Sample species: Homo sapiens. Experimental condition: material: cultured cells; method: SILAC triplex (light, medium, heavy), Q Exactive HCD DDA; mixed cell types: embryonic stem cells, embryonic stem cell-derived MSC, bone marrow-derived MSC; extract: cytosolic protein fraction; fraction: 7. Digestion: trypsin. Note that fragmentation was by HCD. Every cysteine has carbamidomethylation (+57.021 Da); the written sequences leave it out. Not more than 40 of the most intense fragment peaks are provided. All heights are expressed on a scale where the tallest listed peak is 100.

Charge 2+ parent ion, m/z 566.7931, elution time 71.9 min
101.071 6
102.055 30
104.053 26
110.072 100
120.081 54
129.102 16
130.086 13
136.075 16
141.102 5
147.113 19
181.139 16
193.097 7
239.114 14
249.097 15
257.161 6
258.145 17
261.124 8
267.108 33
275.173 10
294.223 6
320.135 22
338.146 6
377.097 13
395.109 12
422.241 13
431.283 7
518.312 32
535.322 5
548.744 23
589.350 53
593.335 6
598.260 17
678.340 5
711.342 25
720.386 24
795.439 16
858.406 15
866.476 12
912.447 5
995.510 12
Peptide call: HEAPYLFQK [0.99]
Elemental formula: C54H77N13O14
Calculated monoisotopic mass: 1131.5713 Da
Bonds covered: 7 of 8
Residues the ladder does not order: P4-Y5
Assigned peaks: 147.113 y1, 275.173 y2, 422.241 y3, 535.322 y4, 795.439 y6, 866.476 y7, 995.510 y8, 267.108 b2, 338.146 b3, 598.260 b5, 711.342 b6, 858.406 b7, 129.102 y1-H2O, 130.086 y1-NH3, 257.161 y2-H2O, 258.145 y2-NH3, 249.097 b2-H2O, 320.135 b3-H2O, 239.114 a2, 261.124 int PY, 101.071 Q immonium, 102.055 E immonium, 110.072 H immonium, 120.081 F immonium, 136.075 Y immonium